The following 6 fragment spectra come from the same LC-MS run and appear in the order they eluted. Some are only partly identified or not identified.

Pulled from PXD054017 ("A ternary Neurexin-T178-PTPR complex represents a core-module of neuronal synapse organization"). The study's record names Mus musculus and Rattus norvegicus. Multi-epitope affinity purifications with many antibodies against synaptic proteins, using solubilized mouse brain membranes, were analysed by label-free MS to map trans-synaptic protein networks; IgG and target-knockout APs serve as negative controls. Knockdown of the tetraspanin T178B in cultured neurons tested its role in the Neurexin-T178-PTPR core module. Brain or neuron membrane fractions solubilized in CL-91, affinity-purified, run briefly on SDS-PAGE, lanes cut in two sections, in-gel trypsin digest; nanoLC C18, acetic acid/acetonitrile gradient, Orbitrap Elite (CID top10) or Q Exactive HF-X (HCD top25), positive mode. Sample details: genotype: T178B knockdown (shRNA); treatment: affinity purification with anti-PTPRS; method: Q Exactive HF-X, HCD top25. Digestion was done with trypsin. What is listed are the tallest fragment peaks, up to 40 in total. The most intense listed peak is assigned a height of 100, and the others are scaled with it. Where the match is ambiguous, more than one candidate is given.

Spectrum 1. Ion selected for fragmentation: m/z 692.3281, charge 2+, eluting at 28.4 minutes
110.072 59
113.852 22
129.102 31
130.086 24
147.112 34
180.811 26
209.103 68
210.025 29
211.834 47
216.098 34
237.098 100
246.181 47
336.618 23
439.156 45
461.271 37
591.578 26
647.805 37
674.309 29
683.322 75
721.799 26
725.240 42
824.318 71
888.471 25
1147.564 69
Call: [Formyl]-AHSDGGDGVVSQVK
How sure: 85%
Modifications: formylation on the N-terminus; Calculated mass: 1382.6426 Da
Matched peaks:
ion	m/z
imm. H	110.07
y1-H2O	129.10
y1-NH3	130.09
y1	147.11
a2	209.10
internal SQ	216.10
b2	237.10
y2	246.18
b4	439.16
y4	461.27
parent-H2O++	683.32
b8	725.24
b9	824.32
y9	888.47
y12	1147.56

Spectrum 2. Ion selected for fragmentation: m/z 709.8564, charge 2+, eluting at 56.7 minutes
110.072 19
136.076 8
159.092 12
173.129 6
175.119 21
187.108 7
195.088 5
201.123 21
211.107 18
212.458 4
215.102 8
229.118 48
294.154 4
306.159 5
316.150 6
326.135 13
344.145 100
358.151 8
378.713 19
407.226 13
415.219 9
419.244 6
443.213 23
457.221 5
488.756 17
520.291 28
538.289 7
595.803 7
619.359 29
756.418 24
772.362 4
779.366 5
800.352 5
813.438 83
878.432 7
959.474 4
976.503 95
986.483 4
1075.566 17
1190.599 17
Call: [Formyl]-TVDVYGHVTLMR
How sure: 85%
Modifications: formylation on the N-terminus; Calculated mass: 1417.7024 Da
Matched peaks:
ion	m/z
imm. H	110.07
imm. Y	136.08
y1	175.12
internal VD-CO	187.11
internal GH	195.09
a2	201.12
b2-H2O	211.11
internal VD	215.10
b2	229.12
internal GHV	294.15
y2	306.16
a3	316.15
b3-H2O	326.14
b3	344.15
internal YGH	358.15
y6++	378.71
y7++	407.23
a4	415.22
y3	419.24
b4	443.21
internal VYGH	457.22
y8++	488.76
y4	520.29
y9++	538.29
y10++	595.80
y5	619.36
y6	756.42
a7	772.36
b7	800.35
y7	813.44
y8-NH3	959.47
y8	976.50
y9	1075.57
y10	1190.60

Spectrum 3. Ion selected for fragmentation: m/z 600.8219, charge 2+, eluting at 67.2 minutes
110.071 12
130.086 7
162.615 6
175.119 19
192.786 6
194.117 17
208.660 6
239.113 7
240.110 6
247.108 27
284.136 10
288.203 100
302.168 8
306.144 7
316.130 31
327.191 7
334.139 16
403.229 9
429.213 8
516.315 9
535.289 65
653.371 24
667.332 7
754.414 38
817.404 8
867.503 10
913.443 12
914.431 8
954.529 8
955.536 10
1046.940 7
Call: [Formyl]-FASLTHLDIR
How sure: 85%
Modifications: formylation on the N-terminus; Calculated mass: 1199.6299 Da
Matched peaks:
ion	m/z
imm. H	110.07
y1	175.12
internal TH	239.11
b2	247.11
y2	288.20
internal SLT	302.17
a3	306.14
b3-H2O	316.13
y5++	327.19
b3	334.14
y3	403.23
b4-H2O	429.21
y4	516.32
y5	653.37
y6	754.41
y7	867.50
b8	913.44
y8	954.53
y8 iso1	955.54

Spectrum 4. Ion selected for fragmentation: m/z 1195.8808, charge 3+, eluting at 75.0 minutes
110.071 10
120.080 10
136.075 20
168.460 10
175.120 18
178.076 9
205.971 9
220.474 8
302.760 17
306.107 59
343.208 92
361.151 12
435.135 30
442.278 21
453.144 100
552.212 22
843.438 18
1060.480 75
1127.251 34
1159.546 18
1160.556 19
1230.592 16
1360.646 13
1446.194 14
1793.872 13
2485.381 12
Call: [Formyl]-NYM[Oxidation]VQTEDQYSFIHEALLEAVGC[Carbamidomethyl]GNTEVPAR
How sure: 40%
Matched peaks:
ion	m/z
imm. H	110.07
imm. F	120.08
imm. Y	136.08
y1	175.12
b2	306.11
y3	343.21
b3-H2O	435.14
y4	442.28
b3	453.14
b4	552.21
y8	843.44
y10	1060.48
y11	1159.55
y11 iso1	1160.56
y12	1230.59

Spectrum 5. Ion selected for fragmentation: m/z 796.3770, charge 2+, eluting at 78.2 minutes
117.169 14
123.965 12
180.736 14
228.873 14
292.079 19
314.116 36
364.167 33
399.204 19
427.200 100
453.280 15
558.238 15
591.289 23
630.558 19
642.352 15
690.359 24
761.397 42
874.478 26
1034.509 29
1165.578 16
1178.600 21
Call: C[Pyro-carbamidomethyl]GLLMC[Carbamidomethyl]IAVNLC[Carbamidomethyl]GK
How sure: 70%
Matched peaks:
ion	m/z
internal MC[Carbamidomethyl]	292.08
b3	314.12
y3	364.17
a4	399.20
b4	427.20
b5	558.24
y5	591.29
y6	690.36
y7	761.40
y8	874.48
y9	1034.51

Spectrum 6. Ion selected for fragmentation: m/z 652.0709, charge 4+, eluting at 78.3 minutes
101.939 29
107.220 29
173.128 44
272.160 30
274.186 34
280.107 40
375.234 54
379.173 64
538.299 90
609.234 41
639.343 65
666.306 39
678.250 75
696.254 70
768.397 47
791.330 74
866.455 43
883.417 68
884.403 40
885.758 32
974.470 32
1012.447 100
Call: [Formyl]-HNVDDSLLTTVGSLLEDETYTVR
How sure: 80%
Matched peaks:
ion	m/z
y2	274.19
b2	280.11
y3	375.23
b3	379.17
y4	538.30
b5	609.23
y5	639.34
b6-H2O	678.25
b6	696.25
y6	768.40
b7-H2O	791.33
y7	883.42
y8	1012.45